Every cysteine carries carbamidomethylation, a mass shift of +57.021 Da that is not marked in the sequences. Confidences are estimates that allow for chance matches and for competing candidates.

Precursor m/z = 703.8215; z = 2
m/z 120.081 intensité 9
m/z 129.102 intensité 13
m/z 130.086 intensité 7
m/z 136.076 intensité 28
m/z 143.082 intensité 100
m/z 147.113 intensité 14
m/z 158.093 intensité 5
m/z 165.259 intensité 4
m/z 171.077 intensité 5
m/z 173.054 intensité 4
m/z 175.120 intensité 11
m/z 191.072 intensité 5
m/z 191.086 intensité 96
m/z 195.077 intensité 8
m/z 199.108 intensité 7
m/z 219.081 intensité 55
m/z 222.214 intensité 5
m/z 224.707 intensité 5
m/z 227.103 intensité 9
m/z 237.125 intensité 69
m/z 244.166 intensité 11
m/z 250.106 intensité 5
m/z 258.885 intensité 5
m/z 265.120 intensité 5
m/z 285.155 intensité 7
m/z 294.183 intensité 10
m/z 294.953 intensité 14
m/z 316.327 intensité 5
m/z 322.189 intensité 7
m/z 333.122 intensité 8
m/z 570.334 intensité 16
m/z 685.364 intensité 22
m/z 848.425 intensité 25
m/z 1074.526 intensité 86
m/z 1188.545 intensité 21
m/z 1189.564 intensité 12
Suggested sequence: SMNPEYDYLFK, probability 99%
Modifications: none
Elemental formula: C65H91N13O20S
Calculated mass: 1405.6224 Da
Error: +4.3 ppm
Explained intensity: 59%
Protein's organism: Homo sapiens
Neutral mass: 1405.628 Da
Order taken from the database: S1-M2, P4-E5, Y8-L9
Peak labels: 120.081 imm(F) | 129.102 y1-H2O | 130.086 y1-NH3 | 136.076 imm(Y) | 147.113 y1 | 191.086 a2 | 199.108 int PE-CO | 219.081 b2 | 227.103 int PE | 294.183 y2 | 333.122 b3 | 570.334 y4 | 685.364 y5 | 848.425 y6 | 1074.526 y8 | 1188.545 y9

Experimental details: Species: Homo sapiens. Fragmentation | HCD.